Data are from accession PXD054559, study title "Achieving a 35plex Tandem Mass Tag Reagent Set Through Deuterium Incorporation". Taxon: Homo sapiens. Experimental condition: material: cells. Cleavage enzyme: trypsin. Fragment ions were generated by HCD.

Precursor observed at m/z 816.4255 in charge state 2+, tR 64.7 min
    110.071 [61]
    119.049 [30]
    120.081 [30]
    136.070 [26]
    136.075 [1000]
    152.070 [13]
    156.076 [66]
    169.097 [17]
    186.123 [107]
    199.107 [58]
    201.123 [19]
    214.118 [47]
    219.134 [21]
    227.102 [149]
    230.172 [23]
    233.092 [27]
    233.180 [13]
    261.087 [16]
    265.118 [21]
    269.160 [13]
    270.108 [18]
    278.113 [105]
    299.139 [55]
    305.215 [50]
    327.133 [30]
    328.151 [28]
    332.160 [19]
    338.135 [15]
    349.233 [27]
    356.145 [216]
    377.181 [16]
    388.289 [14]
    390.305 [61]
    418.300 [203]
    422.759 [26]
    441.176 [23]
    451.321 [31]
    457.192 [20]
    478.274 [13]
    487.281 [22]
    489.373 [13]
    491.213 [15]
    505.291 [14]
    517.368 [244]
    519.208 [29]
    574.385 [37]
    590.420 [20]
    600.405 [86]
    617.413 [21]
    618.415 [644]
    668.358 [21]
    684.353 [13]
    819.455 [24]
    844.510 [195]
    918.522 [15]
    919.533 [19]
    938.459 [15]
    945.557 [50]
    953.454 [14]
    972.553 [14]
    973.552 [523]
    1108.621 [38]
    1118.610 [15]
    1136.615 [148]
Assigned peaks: imm Y (136.075), int. NV-CO (186.123), int. TP (199.107), y2-H2O (201.123), int. NV (214.118), y2 (219.134), int. PE (227.102), int. YN (278.113), int. YY-CO (299.139), whole tag (305.215), int. YY (327.133), int. TPE (328.151), int. PEE-H2O (338.135), int. PEE (356.145), int. YNV (377.181), a1 (390.305), b1 (418.300), int. YYN (441.176), int. TPEE (457.192), a2 (489.373), b2 (517.368), int. PEEY (519.208), a3 (590.420), b3-H2O (600.405), b3 (618.415), b5 (844.510), a6 (945.557), b6 (973.552), a7 (1108.621), b7-H2O (1118.610), b7 (1136.615)
Interpretation: [TMTpro]-IVTPEEYYNVT
Match confidence: 99%
Modifications: a TMTpro tag on the N-terminus | Chemical formula: C69[13C]7H115N13[15N]2O24 | Calculated monoisotopic mass: 1630.8415 Da | Precursor error: -3.1 ppm | Bond coverage: 7 of 10 | Protein: Protein CREG1 (CREG1, O75629) | Position in protein: 208-218 | Taxon: Homo sapiens | Measured neutral mass: 1630.836 Da | Residues the ladder does not order: P4-E5, Y8-N9, V10-T11